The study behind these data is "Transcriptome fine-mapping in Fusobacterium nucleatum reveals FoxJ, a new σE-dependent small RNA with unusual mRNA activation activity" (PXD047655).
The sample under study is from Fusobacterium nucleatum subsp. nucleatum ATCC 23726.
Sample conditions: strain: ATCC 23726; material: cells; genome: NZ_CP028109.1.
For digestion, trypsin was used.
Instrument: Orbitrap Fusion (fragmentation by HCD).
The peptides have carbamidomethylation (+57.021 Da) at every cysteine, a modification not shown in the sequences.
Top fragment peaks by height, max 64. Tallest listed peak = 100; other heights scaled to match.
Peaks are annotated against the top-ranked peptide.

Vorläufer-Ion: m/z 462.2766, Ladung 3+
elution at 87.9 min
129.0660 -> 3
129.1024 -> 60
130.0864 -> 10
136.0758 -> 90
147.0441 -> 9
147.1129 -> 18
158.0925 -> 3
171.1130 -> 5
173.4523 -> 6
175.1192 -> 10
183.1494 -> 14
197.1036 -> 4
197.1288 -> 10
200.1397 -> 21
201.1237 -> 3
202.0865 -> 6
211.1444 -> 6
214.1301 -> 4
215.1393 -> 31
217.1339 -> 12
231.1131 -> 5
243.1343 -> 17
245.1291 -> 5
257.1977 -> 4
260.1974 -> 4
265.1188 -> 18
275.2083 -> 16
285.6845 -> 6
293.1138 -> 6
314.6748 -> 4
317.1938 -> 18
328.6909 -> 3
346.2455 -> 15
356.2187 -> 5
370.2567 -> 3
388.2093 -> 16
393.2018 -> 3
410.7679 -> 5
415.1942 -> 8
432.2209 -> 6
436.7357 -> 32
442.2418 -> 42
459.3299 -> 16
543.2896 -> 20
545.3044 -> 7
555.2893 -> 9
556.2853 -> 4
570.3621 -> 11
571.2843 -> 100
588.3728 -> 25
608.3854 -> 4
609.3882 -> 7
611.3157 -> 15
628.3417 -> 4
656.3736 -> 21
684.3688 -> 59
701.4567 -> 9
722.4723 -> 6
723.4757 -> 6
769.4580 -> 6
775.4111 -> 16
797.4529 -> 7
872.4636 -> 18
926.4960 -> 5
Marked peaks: 129.10 (y1-18), 130.09 (y1-17), 147.11 (y1), 197.10 (b2-17), 214.13 (b2), 257.20 (y2-18), 275.21 (y2), 285.68 (y5-18^2+), 346.25 (y3), 356.22 (ELI internal), 442.24 (b4), 459.33 (y4), 543.29 (a5), 570.36 (y5-18), 571.28 (b5), 588.37 (y5), 656.37 (a6), 684.37 (b6), 701.46 (y6), 769.46 (a7), 797.45 (b7), 926.50 (b8)
Likeliest peptide: GRLDELIELAKK
Probability correct: 99%
Calculated mass: 1383.8086 Da
Backbone bonds with an ion: 9 of 11
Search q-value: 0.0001
Source protein: DUF4015 domain-containing protein (HMPREF0397_1175, D5RD90)
Taxon: Fusobacterium nucleatum